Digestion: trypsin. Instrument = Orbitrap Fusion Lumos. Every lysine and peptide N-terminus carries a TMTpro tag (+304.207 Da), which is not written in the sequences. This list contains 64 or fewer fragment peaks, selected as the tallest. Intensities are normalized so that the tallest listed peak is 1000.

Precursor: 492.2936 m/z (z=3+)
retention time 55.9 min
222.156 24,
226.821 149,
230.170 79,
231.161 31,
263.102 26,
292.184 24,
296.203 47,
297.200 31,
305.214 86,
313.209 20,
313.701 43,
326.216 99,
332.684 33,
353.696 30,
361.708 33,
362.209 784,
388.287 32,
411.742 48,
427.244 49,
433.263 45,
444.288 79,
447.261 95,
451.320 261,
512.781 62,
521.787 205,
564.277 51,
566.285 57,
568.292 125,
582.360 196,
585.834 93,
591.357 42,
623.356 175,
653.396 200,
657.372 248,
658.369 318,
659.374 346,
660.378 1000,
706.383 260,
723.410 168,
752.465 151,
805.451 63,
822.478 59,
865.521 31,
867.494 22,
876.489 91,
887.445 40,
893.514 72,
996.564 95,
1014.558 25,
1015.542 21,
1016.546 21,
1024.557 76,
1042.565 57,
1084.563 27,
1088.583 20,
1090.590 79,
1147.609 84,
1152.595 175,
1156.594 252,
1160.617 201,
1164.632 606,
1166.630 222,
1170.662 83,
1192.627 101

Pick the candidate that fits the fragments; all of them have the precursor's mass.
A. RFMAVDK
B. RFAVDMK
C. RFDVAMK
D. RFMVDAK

It's C: RFDVAMK. The number of matched b and y ions is 6 for A, 9 for B, 15 for C and 6 for D.

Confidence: 99%
Ions assigned:
  451.320 y1
  582.360 y2
  653.396 y3
  752.465 y4
  867.494 y5
  1014.558 y6
  231.161 b1^2
  723.410 b3
  362.209 b3^2
  822.478 b4
  411.742 b4^2
  893.514 b5
  447.261 b5^2
  1024.557 b6
  512.781 b6^2
  591.357 b2-NH3
  706.383 b3-NH3
  353.696 b3-NH3^2
  805.451 b4-NH3
  876.489 b5-NH3
  865.521 a5
  996.564 a6
  305.214 whole tag